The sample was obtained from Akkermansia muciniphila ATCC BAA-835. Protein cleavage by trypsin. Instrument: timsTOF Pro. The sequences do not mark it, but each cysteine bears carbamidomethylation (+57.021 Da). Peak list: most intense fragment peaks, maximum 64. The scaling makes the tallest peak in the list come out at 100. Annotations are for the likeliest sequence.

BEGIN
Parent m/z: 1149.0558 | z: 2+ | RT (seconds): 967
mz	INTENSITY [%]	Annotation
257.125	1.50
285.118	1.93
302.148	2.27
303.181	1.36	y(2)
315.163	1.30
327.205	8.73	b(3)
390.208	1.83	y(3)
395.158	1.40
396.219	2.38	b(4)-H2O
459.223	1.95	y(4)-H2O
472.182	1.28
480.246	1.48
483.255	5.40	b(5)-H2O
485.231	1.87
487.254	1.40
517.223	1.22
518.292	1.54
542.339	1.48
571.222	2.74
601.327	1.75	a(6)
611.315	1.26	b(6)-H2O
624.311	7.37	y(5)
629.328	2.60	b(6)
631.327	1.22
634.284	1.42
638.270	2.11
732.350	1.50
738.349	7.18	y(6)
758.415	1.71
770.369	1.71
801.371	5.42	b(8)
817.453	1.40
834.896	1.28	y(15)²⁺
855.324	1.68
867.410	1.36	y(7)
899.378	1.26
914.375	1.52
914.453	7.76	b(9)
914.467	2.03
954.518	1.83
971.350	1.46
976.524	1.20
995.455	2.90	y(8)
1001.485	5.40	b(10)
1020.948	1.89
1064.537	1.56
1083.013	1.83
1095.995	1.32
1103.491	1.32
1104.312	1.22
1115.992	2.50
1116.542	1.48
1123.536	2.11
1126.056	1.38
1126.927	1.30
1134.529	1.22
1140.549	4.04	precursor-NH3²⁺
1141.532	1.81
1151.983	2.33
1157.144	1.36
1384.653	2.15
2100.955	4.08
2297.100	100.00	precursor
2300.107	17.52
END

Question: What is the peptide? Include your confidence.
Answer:
  VVQSSQGDLSSTLQENFSSQR | confident

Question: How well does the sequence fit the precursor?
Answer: We calculate m/z 1149.0538, so the error is +1.7 ppm.